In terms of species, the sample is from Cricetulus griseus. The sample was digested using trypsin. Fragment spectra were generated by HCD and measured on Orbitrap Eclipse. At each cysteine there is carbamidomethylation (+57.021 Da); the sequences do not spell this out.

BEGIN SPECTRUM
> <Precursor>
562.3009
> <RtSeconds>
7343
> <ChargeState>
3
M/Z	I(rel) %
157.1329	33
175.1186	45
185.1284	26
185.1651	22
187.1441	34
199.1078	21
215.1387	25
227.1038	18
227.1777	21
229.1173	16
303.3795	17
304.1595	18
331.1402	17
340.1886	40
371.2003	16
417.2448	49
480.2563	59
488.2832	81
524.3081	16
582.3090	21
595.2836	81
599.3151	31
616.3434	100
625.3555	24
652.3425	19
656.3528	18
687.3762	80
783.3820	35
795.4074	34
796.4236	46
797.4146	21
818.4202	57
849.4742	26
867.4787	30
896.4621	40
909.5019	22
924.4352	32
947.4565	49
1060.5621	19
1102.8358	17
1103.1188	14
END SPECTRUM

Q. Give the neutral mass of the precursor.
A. (m/z − 1.00728) × 3 = 1683.881 Da.

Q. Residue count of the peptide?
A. 15 amino acid residues.

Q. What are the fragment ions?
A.
- a2, 157.1329
- y1, 175.1186
- b2, 185.1284
- internal-TP, 199.1078
- internal-PE, 227.1038
- y2, 304.1595
- internal-MAQ, 331.1402
- internal-PEL, 340.1886
- y3, 417.2448
- y4, 488.2832
- internal-PELLE, 582.3090
- y5-NH3, 599.3151
- y5, 616.3434
- b6, 625.3555
- y6, 687.3762
- y7, 818.4202
- b8-H2O, 849.4742
- b8, 867.4787
- y8, 947.4565

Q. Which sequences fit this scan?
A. LATPELLEMAQALER
Probability correct: 0.99
Not ruled out: none

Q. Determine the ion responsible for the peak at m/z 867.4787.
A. m/z 867.4787 corresponds to b8, i.e. the first 8 residues (LATPELLE), charge 1+.

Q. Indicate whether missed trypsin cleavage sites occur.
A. No site was missed.

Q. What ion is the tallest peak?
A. The ion observed at m/z 616.3434 is y5. It represents the last 5 residues (QALER), charge 1+.